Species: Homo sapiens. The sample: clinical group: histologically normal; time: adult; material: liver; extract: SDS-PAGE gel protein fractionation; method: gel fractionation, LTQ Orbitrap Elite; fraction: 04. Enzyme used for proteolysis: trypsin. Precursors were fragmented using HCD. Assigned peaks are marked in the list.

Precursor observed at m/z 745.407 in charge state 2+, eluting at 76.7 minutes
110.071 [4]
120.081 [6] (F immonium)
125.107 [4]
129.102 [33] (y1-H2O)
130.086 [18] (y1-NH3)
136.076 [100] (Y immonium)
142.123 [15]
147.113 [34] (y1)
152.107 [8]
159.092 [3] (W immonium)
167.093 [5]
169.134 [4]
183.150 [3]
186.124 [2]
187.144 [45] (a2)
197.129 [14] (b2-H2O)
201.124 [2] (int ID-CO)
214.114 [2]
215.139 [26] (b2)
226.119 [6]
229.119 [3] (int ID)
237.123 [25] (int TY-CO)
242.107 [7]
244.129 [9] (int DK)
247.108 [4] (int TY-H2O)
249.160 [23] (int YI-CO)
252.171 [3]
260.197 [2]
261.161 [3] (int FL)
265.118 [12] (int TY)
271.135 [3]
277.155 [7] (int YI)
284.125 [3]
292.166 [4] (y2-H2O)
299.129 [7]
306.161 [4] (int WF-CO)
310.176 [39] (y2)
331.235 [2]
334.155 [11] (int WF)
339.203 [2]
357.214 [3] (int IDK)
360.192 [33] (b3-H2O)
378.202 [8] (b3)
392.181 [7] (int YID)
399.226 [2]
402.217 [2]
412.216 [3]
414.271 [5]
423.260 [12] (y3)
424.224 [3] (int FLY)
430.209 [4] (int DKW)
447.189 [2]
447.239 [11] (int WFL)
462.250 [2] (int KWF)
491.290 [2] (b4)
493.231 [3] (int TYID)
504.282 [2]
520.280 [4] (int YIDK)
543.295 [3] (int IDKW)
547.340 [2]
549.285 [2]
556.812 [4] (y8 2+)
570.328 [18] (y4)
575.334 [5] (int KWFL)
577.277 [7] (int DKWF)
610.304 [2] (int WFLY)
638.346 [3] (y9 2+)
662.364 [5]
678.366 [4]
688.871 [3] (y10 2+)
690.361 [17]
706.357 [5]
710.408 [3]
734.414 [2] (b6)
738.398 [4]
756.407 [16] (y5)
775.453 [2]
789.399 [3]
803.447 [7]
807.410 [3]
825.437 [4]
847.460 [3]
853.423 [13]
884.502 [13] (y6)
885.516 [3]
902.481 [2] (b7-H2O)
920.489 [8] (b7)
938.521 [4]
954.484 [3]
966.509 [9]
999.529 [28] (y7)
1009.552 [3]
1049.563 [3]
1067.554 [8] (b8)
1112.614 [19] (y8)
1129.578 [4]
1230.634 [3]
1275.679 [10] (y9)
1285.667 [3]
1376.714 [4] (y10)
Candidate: LTYIDKWFLYK (very strong)
Molecular formula: C76H108N14O17; Calculated mass: 1488.8017 Da; Share of listed intensity explained: 76%; Cleavages seen: 10 of 10; Protein match: Carbamoyl-phosphate synthase [ammonia], mitochondrial (CPS1, P31327); Organism: Homo sapiens; Measured neutral mass: 1488.799 Da